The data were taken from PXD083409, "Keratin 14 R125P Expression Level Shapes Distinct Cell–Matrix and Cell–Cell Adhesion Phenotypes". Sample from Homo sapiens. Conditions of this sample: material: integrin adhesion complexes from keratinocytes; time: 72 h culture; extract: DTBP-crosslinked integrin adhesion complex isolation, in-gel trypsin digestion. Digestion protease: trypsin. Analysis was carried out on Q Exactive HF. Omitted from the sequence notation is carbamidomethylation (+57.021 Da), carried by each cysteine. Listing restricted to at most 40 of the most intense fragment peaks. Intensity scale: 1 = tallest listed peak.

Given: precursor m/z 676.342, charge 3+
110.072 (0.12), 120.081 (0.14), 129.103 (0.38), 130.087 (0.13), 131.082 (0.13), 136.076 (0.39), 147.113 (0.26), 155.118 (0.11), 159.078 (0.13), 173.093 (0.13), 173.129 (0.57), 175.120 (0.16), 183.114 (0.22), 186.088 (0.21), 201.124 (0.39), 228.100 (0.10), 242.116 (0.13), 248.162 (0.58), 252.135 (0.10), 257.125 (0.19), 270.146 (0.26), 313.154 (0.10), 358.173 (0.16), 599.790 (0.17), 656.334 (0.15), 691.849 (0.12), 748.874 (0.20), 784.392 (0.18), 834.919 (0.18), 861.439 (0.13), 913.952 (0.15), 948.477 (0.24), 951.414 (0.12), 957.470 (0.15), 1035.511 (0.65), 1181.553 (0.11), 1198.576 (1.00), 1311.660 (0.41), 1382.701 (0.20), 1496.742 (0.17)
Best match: LSSATANALYSSNLRDDTK (almost certain, 99%)
Modifications: none
Formula: C84H139N25O33
Monoisotopic mass: 2025.9967 Da
Share of listed intensity explained: 88%
Cleavages seen: 13 of 18
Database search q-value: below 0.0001
Neutral mass: 2026.004 Da
Stretches of unproven order: S3-A4, N13-D17
Interpreted peaks:
ion	m/z
y1-H2O	129.10
y1-NH3	130.09
internal-SA-CO	131.08
imm Y	136.08
y1	147.11
internal-SA	159.08
y3-H2O^2	173.09
a2	173.13
b2-H2O	183.11
internal-AN	186.09
b2	201.12
y2	248.16
internal-ANA	257.13
b3-H2O	270.15
internal-ATAN	358.17
y10^2	599.79
y11^2	656.33
y12^2	691.85
y13^2	748.87
y14^2	784.39
y15^2	834.92
y7	861.44
y17^2	913.95
y8	948.48
y18^2	957.47
y9	1035.51
y10-NH3	1181.55
y10	1198.58
y11	1311.66
y12	1382.70
y13	1496.74